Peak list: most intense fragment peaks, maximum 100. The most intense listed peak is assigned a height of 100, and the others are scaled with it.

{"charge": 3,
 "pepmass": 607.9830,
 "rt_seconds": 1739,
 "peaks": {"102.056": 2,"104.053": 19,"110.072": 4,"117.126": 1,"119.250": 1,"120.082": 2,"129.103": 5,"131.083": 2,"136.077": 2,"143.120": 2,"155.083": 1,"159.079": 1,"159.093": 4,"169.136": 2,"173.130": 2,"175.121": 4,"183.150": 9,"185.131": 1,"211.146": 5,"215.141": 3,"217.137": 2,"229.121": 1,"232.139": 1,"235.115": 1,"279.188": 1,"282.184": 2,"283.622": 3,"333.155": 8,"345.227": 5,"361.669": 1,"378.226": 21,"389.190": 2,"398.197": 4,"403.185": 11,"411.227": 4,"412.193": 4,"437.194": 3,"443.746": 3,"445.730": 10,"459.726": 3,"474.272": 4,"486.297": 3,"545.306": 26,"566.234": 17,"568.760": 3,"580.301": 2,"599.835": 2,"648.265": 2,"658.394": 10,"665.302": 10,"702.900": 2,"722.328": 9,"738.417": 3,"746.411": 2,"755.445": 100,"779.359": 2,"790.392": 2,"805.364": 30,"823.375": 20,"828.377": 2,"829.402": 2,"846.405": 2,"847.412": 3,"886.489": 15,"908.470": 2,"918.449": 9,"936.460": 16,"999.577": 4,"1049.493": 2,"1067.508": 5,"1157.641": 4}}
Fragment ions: 755.445 y_7, 805.364 b_8-H2O, 545.306 y_5, 378.226 y_7(2+), 823.375 b_8, 104.053 immonium M, 566.234 b_5, 936.460 b_9, 886.489 y_8, 403.185 b_8-H2O(2+), 658.394 y_6, 665.302 b_6, 722.328 b_7, 918.449 b_9-H2O, 183.150 int. PI-CO, 333.155 b_6(2+), 1067.508 b_10, 211.146 int. PI, 345.227 y_3, 411.227 int. PIAE, 999.577 y_9, 474.272 y_4, 1157.641 y_11, 412.193 b_8(2+), 175.121 y_1, 110.072 immonium H, 738.417 y_7-NH3, 215.141 int. TI, 283.622 b_5(2+), 443.746 y_8(2+), 459.726 b_9-H2O(2+), 437.194 b_4, 908.470 a_9, 102.056 immonium E, 1049.493 b_10-H2O, 131.083 int. GT-CO, 282.184 int. PIA, 185.131 int. IA, 361.669 b_7(2+), 229.121 y_4-NH3(2+), 159.079 int. GT, 232.139 y_2
Peptide matches:
  HANNEVGTIMPIAEIGR: 0.99
Mods: none | Molecular formula: C77H128N24O25S | Mass error: +3.8 ppm | Backbone bonds with an ion: 13 of 16 | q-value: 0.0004 | From protein: Cysteine desulfurase IscS (iscS, A0A1M6IDC8) | Protein positions: 149-165 | Precursor neutral mass: 1820.927 Da | Peptide ends: one end was not made by the enzyme

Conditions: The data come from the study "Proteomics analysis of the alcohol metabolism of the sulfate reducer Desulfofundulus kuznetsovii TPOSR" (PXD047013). Organism: Desulfofundulus sp. TPOSR. Sample conditions: strain: TPOSR (DSM 110707); genome: GCF_011393055.1; material: cells; treatment: methanol (20 mM) as electron donor; time: mid-exponential phase. Proteolysis: trypsin. Instrument: Orbitrap Exploris 480, HCD.